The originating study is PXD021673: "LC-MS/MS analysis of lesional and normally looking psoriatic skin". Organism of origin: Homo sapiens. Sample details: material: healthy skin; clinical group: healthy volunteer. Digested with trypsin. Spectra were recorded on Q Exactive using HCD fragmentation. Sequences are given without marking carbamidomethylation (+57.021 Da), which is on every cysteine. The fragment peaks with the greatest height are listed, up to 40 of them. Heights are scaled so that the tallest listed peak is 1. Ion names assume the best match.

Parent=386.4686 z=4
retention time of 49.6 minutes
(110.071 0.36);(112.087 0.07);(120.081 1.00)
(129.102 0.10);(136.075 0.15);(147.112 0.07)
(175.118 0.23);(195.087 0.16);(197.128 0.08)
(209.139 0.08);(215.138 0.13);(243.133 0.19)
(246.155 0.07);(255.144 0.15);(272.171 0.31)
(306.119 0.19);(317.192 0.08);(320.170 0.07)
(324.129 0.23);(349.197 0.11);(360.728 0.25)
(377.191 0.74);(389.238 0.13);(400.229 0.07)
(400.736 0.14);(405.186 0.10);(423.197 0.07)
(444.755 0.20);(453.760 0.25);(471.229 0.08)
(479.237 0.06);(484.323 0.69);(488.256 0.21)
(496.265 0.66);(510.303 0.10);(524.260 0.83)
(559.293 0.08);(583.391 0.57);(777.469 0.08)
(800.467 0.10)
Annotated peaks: 175.118 [y1 +R] | 272.171 [y2 +P] | 484.323 [y4 +VI] | 583.391 [y5 +V] | 360.728 [y6²⁺ +H] | 777.469 [y7 +G] | 389.238 [y7²⁺] | 453.760 [y8²⁺ +E] | 510.303 [y9²⁺ +I] | 320.170 [b2 +RY] | 377.191 [b3 +G] | 524.260 [b4 +F] | 255.144 [y2-NH3] | 444.755 [y8-H2O²⁺] | 349.197 [a3] | 496.265 [a4] | 195.087 [GH internal] | 215.138 [IE-CO internal] | 243.133 [IE internal] | 306.119 [EGH-H2O internal] | 324.129 [EGH internal] | 423.197 [EGHV internal] | 110.071 [imm(H)] | 112.087 [imm(R-NH3)] | 120.081 [imm(F)] | 136.075 [imm(Y)]
Putative peptide: RYGFIEGHVVIPR
Confidence: 99%
Monoisotopic mass: 1541.8467 Da | Mass error: -0.9 ppm | Backbone bonds with an ion: 10 of 12 | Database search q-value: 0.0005 | Species: Homo sapiens